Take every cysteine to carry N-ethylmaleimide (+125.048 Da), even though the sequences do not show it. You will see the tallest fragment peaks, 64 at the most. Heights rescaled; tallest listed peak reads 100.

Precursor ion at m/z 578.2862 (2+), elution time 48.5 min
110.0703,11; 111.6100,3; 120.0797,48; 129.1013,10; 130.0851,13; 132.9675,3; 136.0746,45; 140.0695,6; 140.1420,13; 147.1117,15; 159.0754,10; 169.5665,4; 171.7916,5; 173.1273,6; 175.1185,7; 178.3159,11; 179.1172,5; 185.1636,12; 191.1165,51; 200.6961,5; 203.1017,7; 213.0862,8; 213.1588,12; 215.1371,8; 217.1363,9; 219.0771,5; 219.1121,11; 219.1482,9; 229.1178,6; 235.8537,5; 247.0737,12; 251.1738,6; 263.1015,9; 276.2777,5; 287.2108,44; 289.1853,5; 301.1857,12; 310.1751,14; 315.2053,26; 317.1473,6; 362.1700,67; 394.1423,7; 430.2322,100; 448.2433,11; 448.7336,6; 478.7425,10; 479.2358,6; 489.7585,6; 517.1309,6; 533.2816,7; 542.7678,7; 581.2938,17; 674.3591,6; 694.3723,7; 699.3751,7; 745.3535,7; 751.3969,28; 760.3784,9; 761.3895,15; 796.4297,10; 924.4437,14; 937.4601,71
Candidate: AFDAGLYEAAK
How sure: 99%
Could also be: none in contention
Mods: none | Monoisotopic mass: 1154.5608 Da | Error: -2.5 ppm | Intensity explained: 35% | Backbone bonds with an ion: 7 of 10 | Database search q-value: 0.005 | Stretches of unproven order: D3-A4, Y7-E8
Annotation: [(120.0797, "immonium F"), (129.1013, "y1-H2O"), (130.0851, "y1-NH3"), (136.0746, "immonium Y"), (147.1117, "y1"), (191.1165, "a2"), (219.1121, "b2"), (289.1853, "y3"), (542.7678, "y10^2"), (581.2938, "y5"), (694.3723, "y6"), (751.3969, "y7"), (937.4601, "y9")]

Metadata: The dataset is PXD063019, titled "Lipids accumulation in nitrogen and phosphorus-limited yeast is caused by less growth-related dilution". The study's record names Yarrowia lipolytica and Rhodotorula toruloides. The sample: strain: IFO0880; material: cells; method: label-free data-dependent acquisition, Orbitrap Fusion Lumos. Enzyme: trypsin. Acquired with HCD fragmentation.